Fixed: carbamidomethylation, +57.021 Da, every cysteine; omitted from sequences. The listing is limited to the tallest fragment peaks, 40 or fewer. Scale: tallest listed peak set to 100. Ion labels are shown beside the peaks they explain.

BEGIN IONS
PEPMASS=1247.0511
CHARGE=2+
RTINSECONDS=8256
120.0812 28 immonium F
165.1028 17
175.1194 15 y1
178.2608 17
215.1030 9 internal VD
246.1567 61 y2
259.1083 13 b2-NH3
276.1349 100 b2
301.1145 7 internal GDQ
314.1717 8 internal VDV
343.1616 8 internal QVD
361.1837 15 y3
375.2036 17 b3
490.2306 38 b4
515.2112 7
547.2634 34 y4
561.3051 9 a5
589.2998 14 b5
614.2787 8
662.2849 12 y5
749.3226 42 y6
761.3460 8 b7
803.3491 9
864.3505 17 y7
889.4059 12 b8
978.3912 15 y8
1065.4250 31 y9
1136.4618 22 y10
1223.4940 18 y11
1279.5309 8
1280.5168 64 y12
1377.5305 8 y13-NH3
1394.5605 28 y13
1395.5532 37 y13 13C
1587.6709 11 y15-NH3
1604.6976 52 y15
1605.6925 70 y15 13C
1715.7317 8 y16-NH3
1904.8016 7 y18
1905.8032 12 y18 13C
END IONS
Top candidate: FQVDVGDQPLNGSASNDSDWDAR
Confidence: 99%
Formula: C104H153N31O41
Calculated monoisotopic mass: 2492.0840 Da
Error: +1.5 ppm
Backbone bonds with an ion: 19 of 22

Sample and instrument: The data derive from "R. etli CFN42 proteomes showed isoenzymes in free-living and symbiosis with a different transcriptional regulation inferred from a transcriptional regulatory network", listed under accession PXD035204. Species of origin: Rhizobium etli CFN 42. Experimental condition: strain: CFN42; material: free-living cells; setting: free-living culture; time: 6 h growth; medium: minimal medium with ammonium chloride and succinate. Protease for the digest: trypsin. The instrument in this experiment was LTQ; ions were fragmented by HCD.